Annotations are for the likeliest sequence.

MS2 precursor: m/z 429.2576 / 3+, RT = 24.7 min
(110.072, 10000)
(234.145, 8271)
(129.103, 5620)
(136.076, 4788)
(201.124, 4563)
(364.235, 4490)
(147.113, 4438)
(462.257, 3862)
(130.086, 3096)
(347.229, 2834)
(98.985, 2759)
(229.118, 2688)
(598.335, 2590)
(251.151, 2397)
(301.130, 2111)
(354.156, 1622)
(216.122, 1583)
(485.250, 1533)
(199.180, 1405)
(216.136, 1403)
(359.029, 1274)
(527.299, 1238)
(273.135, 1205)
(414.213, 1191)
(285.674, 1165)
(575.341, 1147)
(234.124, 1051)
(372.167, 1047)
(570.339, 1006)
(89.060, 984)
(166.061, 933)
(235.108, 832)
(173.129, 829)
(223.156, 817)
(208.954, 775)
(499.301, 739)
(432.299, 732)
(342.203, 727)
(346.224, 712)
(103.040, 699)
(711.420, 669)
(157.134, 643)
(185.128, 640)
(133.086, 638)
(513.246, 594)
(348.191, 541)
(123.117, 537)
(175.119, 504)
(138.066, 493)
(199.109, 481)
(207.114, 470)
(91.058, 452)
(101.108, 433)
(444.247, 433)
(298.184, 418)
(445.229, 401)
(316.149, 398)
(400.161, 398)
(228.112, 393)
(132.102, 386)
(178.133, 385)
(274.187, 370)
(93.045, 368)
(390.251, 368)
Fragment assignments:
y1	147.113
y2	234.145
y3	347.229
y4	462.257
y5	575.341
b3	364.235
b4	527.299
b5	598.335
b6	711.420
y1-18	129.103
y1-17	130.086
y2-18	216.136
y4-18	444.247
y4-17	445.229
b3-18	346.224
a2	199.180
a4	499.301
a5	570.339
internal AL-28	157.134
internal LS-28	173.129
internal AL	185.128
internal LS	201.124
internal YA-28	207.114
internal LH-28	223.156
internal ID	229.118
internal YA	235.108
internal LH	251.151
internal HY-28	273.135
internal HY	301.130
internal DLS	316.149
internal LID	342.203
internal YAL	348.191
internal HYA	372.167
internal LHY	414.213
internal LHYA	485.250
immonium K	101.108
immonium H	110.072
immonium Y	136.076
Ranked matches: {"LLHYALIDLSK": "fairly high"}
Mods: none
Formula: C61H100N14O16
Calculated monoisotopic mass: 1284.7442 Da
Matched intensity: 80%
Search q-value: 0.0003

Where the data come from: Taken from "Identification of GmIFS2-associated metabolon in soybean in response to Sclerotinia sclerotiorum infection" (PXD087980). The sample was taken from Glycine max. The sample: strain: Williams 82; material: stem; genotype: GmIFS2-YFP transgenic; treatment: Sclerotinia sclerotiorum infection; extract: anti-GFP co-immunoprecipitation. Proteins were digested with trypsin. Recorded on Q Exactive.